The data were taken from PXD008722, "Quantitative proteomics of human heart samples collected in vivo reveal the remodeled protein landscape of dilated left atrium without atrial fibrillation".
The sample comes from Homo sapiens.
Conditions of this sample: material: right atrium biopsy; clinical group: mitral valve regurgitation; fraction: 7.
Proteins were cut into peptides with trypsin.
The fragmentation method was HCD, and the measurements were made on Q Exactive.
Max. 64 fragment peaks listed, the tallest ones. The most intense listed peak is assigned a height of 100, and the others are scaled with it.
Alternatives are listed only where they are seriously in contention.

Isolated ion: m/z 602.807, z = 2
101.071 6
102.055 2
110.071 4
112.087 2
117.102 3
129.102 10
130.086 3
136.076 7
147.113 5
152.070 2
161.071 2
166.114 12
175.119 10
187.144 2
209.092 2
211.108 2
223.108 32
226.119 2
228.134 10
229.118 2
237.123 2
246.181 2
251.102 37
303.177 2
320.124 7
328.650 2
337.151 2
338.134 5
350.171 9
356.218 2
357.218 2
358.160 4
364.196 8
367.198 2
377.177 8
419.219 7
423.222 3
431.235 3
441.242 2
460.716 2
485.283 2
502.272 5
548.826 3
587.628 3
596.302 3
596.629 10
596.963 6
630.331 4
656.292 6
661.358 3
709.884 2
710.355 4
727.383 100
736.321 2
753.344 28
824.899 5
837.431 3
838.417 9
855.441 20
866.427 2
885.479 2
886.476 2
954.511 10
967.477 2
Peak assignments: 175.119 = y1; 303.177 = y2; 431.235 = y3; 502.272 = y4; 630.331 = y5; 727.383 = y6; 364.196 = y6^2+; 855.441 = y7; 954.511 = y8; 251.102 = b2; 350.171 = b3; 710.355 = y6-NH3; 838.417 = y7-NH3; 223.108 = a2; 226.119 = int. QP; 228.134 = int. VQ; 101.071 = immonium Q; 112.087 = immonium R-NH3; 136.076 = immonium Y
Candidates, best first:
- SYVQPQAQQR, probability 99%
Mods: none; Bonds covered: 8 of 9; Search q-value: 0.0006